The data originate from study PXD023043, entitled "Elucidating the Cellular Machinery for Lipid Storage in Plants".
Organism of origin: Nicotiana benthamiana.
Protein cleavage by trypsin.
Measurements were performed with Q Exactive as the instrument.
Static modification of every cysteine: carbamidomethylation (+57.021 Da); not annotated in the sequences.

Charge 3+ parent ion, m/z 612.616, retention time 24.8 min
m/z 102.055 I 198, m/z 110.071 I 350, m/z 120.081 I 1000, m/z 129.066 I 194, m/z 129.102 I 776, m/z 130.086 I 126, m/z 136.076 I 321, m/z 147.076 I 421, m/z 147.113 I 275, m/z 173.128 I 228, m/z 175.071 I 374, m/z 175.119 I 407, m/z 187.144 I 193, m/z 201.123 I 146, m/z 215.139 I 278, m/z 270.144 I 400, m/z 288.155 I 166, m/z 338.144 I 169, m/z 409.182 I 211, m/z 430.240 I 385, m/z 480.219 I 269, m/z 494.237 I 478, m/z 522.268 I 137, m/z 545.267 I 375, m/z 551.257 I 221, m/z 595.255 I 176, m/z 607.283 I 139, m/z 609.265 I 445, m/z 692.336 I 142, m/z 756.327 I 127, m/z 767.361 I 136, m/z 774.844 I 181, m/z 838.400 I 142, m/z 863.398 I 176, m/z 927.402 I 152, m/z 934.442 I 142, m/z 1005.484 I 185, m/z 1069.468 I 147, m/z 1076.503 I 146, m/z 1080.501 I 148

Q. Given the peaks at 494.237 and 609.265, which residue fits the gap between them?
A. It works out to 115.028, which fits aspartate (D) (residue mass 115.027).

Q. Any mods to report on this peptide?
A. Yes. To report: oxidation on M17.

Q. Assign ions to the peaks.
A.
imm. F 120.081
y4 494.237
y5 609.265
a2 147.076
y1 175.119
b3-H2O 270.144
y4-CH4SO 430.240
y5-CH4SO 545.267
b2 175.071
imm. H 110.071
internal-SL-CO 173.128
internal-AAEH 409.182
imm. E 102.055
internal-AG 129.066
y15++ 774.844
y8-CH4SO 863.398
internal-AEH 338.144
b3 288.155
y8 927.402
b12 1080.501
y10 1069.468
y11-CH4SO 1076.503
internal-SL 201.123
y6-CH4SO 692.336
b9 838.400
b8 767.361
y6 756.327

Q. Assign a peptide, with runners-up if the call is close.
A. SSLAAEHAAAGNFDTAM[Oxidation]R (99%)